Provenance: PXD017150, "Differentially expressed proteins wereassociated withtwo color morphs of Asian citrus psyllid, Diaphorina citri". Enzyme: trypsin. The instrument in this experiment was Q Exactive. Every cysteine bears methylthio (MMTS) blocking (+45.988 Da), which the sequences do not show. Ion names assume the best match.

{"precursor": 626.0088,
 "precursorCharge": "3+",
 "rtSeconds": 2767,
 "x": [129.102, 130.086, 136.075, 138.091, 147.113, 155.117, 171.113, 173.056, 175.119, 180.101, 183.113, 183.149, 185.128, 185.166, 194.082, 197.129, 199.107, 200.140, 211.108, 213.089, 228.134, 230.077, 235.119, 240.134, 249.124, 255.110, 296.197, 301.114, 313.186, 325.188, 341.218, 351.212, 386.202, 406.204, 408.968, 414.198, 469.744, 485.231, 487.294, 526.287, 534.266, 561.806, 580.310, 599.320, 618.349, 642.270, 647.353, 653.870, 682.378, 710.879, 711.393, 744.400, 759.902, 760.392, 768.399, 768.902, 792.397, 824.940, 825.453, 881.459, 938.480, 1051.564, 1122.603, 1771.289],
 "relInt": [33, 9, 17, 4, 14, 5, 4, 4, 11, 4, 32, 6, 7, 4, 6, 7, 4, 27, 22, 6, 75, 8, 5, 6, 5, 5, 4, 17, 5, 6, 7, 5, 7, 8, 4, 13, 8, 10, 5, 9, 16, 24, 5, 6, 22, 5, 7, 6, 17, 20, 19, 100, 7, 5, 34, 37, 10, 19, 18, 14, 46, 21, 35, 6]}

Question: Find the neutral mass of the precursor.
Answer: It is 1875.005 Da, since (m/z − 1.00728) × 3 gives that value.

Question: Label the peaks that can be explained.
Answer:
LG internal	171.113
N[Deamidated]G internal	173.056
y1	175.119
AI internal	185.128
a2	200.140
b2-NH3	211.108
b2	228.134
N[Deamidated]GG internal	230.077
HP internal	235.119
N[Deamidated]GGA internal	301.114
GAIA internal	313.186
b3	341.218
y4	406.204
y10(2+)	469.744
y11(2+)	526.287
y6	534.266
y12(2+)	561.806
y13(2+)	618.349
y7	647.353
y14(2+)	653.870
y15(2+)	682.378
y16(2+)	710.879
y8	744.400
y17(2+)	768.399
y17(2+) 13C	768.902
y18(2+)	824.940
b9	825.453
y9	881.459
y10	938.480
y11	1051.564
y12	1122.603

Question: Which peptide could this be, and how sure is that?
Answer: LNLN[Deamidated]GGAIALGHPLGASGSR (0.99)

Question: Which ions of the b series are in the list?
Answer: b2, b3 and b9.

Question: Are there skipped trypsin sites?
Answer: Zero missed sites.

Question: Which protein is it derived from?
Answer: 3-ketoacyl-CoA thiolase, mitochondrial isoform X1 (LOC103514425, A0A1S3DBF4), residues 343 to 362.

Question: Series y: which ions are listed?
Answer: y1, y4, y6, y7, y8, y9, y10, y11, y12, y13, y14, y15, y16, y17 and y18.